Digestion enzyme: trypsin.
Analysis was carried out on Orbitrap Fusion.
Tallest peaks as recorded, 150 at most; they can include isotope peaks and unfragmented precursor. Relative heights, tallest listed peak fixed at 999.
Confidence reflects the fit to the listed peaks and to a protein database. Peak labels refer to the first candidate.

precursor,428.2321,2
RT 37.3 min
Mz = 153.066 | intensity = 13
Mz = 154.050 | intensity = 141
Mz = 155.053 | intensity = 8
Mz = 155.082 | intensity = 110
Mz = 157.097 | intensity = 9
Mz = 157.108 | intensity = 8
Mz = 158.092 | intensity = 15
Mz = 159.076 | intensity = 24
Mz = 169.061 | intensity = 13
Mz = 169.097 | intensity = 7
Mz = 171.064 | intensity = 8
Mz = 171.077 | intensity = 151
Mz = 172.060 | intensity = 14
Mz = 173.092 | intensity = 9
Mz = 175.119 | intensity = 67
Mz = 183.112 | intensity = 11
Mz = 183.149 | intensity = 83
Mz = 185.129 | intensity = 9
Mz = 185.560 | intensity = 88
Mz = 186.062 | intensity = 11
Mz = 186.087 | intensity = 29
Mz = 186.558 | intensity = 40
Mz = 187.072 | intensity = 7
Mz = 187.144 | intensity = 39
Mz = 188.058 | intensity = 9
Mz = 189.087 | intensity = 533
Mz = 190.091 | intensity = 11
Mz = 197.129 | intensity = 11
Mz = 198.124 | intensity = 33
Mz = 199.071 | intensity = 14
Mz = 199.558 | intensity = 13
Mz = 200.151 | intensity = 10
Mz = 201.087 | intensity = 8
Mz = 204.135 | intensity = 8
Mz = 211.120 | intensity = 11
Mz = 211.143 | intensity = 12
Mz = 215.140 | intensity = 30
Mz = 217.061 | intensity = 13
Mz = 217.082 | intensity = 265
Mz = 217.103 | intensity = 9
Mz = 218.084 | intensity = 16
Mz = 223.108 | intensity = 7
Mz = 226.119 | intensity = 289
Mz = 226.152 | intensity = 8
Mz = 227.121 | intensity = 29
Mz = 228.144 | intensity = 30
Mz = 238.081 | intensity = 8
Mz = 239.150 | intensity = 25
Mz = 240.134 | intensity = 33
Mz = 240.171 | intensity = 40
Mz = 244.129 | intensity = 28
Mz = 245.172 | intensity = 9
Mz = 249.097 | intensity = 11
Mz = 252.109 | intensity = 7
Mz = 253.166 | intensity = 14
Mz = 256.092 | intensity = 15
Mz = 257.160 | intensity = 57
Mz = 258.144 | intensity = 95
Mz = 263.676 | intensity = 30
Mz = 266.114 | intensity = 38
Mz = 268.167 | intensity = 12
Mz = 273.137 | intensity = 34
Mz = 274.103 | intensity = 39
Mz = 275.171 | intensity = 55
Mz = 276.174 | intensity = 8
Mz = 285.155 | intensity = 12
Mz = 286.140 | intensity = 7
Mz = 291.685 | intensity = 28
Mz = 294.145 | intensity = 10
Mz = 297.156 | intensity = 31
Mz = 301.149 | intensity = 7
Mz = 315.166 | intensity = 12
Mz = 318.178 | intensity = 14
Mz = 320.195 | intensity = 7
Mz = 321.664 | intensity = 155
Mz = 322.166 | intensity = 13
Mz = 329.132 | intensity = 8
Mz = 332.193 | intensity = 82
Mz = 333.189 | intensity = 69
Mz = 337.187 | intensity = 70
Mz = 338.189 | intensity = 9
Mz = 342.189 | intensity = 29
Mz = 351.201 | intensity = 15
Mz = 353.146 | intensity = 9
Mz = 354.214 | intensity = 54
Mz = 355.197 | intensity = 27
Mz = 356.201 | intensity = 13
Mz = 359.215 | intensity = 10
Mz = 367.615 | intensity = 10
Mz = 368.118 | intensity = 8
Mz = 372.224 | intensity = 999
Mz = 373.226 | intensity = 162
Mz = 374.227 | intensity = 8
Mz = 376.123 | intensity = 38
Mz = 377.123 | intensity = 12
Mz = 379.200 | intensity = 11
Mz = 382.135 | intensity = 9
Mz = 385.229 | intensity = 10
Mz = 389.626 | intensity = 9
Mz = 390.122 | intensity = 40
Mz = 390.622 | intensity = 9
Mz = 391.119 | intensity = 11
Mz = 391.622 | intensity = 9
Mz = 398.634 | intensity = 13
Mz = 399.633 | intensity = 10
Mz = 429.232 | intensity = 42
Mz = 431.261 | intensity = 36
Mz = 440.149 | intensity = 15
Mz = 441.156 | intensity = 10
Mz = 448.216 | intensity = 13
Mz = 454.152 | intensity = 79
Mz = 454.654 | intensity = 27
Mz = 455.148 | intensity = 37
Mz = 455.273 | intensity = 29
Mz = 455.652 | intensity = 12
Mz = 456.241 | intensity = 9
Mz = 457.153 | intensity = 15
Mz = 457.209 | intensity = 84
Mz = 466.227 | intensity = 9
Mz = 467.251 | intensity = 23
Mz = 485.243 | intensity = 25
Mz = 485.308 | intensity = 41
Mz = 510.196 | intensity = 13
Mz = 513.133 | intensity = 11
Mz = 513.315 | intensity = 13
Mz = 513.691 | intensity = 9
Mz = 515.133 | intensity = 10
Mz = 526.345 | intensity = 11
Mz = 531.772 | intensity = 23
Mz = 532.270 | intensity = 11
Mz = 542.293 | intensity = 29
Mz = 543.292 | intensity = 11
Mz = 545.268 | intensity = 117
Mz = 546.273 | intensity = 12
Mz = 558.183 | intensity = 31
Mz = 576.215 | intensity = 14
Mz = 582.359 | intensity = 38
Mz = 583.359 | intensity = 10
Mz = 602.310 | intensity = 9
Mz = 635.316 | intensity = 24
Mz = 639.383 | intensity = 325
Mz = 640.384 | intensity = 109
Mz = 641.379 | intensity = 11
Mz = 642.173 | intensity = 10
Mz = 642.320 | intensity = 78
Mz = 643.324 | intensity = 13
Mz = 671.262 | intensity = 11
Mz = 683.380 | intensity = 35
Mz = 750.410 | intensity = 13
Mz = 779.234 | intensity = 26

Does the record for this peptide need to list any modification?
Nope.

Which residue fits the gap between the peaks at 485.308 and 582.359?
That is a gap of 97.051, so it matches proline (P) (residue mass 97.053).

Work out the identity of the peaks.
372.224 -> y3, 189.087 -> a2, 639.383 -> y6, 226.119 -> int. PQ, 217.082 -> b2, 373.226 -> y3 13C, 155.082 -> int. GP, 640.384 -> y6 13C, 258.144 -> y2-17, 183.149 -> int. PI-28, 257.160 -> y2-18, 275.171 -> y2, 354.214 -> y3-18, 485.308 -> y4, 274.103 -> b3, 582.359 -> y5, 198.124 -> int. PQ-28, 227.121 -> int. PQ 13C, 291.685 -> y5(2+), 355.197 -> y3-17, 159.076 -> int. EG-28, 218.084 -> b2 13C, 256.092 -> b3-18, 199.071 -> b2-18, 750.410 -> y7-18, 356.201 -> y3-17 13C, 169.061 -> int. EG-18, 268.167 -> int. GPI, 211.143 -> int. PI, 190.091 -> a2 13C, 583.359 -> y5 13C, 466.227 -> b5-18, 353.146 -> b4-18, 276.174 -> y2 13C, 374.227 -> y3 13C2, 187.072 -> int. EG, 320.195 -> y6(2+)

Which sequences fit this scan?
SEGPIPQK
Assignment confidence: 99%

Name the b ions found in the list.
b2 and b3.

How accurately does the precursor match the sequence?
Error in ppm: -0.2 (calculated m/z 428.2322).

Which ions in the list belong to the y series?
y2, y3, y4, y5 and y6.

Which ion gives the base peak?
The peak at m/z 372.224 is assigned to y3, which represents the last 3 residues (PQK), charge 1+.